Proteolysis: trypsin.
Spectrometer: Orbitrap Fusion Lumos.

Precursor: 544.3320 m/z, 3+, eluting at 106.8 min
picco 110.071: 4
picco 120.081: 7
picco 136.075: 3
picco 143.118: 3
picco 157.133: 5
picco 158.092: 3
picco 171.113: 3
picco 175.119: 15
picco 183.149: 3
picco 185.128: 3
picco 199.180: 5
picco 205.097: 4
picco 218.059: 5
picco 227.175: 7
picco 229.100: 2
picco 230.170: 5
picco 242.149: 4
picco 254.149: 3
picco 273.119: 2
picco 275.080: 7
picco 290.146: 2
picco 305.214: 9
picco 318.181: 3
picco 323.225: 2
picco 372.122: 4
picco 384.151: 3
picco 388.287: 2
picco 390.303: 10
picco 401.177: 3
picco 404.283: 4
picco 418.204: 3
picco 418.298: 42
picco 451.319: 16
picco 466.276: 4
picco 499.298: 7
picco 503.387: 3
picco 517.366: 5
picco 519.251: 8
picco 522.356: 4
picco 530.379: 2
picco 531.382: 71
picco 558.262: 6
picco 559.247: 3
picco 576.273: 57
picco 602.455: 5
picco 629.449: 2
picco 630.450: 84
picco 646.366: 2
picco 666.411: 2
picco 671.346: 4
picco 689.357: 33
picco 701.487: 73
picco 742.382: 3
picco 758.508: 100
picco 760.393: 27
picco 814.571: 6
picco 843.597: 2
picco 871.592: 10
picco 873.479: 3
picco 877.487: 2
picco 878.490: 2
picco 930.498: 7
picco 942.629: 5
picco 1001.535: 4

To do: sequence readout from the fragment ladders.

The precursor, m/z 544.3320 with charge state 3+, has neutral mass 1629.974 Da.

y ladder as read from the C-terminus, with water plus a proton (19.018) as the base:
y1 175.119: +156.101 = R
y2 290.146: +115.027 = D
y3 418.204: +128.058 = Q
y4 519.251: +101.047 = T
y5 576.273: +57.022 = G
y6 689.357: +113.084 = L/I
y7 760.393: +71.036 = A
y8 873.479: +113.086 = L/I
y9 930.498: +57.019 = G
y10 1001.535: +71.037 = A
What is left from the last y ion to MH+: 629.45 = residues left unassigned

With a proton (1.007) as the starting point, the b ladder from the N-terminus reads:
b1 418.298: +417.291 = L/I with the terminal +304.21
b2 531.382: +113.084 = L/I
b3 630.450: +99.068 = V
b4 701.487: +71.037 = A
b5 758.508: +57.021 = G
b6 871.592: +113.084 = L/I
b7 942.629: +71.037 = A

matched_peptide = (tmtpro)-ILVAGLALGTQDR; calculated_mass = 1629.974 Da. The ladders do not distinguish L from I.

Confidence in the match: firm
Annotated peaks: 758.508 is b5, 630.450 is b3, 701.487 is b4, 531.382 is b2, 576.273 is y5, 418.298 is b1, 689.357 is y6, 760.393 is y7, 175.119 is y1, 390.303 is a1, 871.592 is b6, 305.214 is cleaved tag, 519.251 is y4, 930.498 is y9, 558.262 is y5-18, 942.629 is b7, 602.455 is a3, 157.133 is internal LA-28, 671.346 is y6-18, 1001.535 is y10, 242.149 is internal AGL, 143.118 is internal VA-28, 171.113 is internal VA, 418.204 is y3, 742.382 is y7-18, 559.247 is y5-17, 873.479 is y8, 185.128 is internal LA, 401.177 is y3-17, 158.092 is y1-17, 503.387 is a2, 290.146 is y2, 843.597 is a6, 273.119 is y2-17